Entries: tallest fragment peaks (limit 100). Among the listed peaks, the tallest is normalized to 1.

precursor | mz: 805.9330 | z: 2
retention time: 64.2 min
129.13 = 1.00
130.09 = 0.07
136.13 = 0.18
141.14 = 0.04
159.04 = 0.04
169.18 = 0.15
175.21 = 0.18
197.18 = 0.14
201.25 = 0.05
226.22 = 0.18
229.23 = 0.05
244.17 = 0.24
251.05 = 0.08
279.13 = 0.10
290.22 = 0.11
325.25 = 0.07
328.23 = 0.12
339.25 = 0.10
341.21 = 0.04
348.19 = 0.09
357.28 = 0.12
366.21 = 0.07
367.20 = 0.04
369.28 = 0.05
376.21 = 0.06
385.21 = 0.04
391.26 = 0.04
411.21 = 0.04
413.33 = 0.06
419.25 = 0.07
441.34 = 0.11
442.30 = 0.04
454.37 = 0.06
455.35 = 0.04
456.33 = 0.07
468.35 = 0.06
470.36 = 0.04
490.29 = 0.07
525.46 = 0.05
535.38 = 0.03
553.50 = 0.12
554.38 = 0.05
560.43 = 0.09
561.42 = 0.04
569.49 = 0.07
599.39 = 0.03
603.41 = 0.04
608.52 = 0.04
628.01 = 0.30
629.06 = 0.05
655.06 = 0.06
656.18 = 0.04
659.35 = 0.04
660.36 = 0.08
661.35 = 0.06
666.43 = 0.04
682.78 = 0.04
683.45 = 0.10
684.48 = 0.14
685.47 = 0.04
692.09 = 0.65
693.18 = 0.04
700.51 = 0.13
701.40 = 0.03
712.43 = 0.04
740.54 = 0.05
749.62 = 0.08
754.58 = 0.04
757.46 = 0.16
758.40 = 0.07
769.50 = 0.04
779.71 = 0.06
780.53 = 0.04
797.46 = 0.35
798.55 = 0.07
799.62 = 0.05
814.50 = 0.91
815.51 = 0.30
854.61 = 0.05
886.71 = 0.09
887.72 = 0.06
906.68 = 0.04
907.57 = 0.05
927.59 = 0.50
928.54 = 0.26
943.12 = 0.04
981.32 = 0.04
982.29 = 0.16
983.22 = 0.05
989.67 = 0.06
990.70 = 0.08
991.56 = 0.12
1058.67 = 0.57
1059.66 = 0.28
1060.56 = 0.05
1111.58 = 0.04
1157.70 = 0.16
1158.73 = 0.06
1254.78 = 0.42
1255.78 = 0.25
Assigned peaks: 814.50 y_8; 692.09 y_13++; 1058.67 y_10; 927.59 y_9; 1254.78 y_12; 815.51 y_8 isotope; 628.01 y_12++; 1059.66 y_10 isotope; 928.54 y_9 isotope; 1255.78 y_12 isotope; 175.21 y_1; 757.46 y_7; 1157.70 y_11; 684.48 b_6; 700.51 y_6; 991.56 b_10-NH3; 357.28 b_3; 553.50 b_5; 290.22 y_2; 339.25 b_3-H2O; 683.45 y_6-NH3; 749.62 y_14++; 990.70 b_10-H2O; 490.29 y_4; 758.40 y_7 isotope; 419.25 y_3; 1158.73 y_11 isotope; 454.37 b_4; 229.23 b_2; 854.61 b_8; 554.38 b_5 isotope; 201.25 a_2; 525.46 a_5; 666.43 b_6-H2O; 685.47 b_6 isotope; 603.41 y_5; 701.40 y_6 isotope; 535.38 b_5-H2O
Candidate sequences:
- LDKPVMLGGPLAEDR [99%]
Modified residues: none
Molecular formula: C70H119N19O22S
Mass error: +1.0 ppm
Intensity explained: 56%
Cleavages seen: 14 of 14
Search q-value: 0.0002
Precursor neutral mass: 1609.851 Da
Residues the ladder does not order: none

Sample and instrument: Protein digestion was performed with trypsin. Which instrument and fragmentation? Orbitrap Fusion and HCD. The fragment scans are low resolution (about ±0.5 m/z).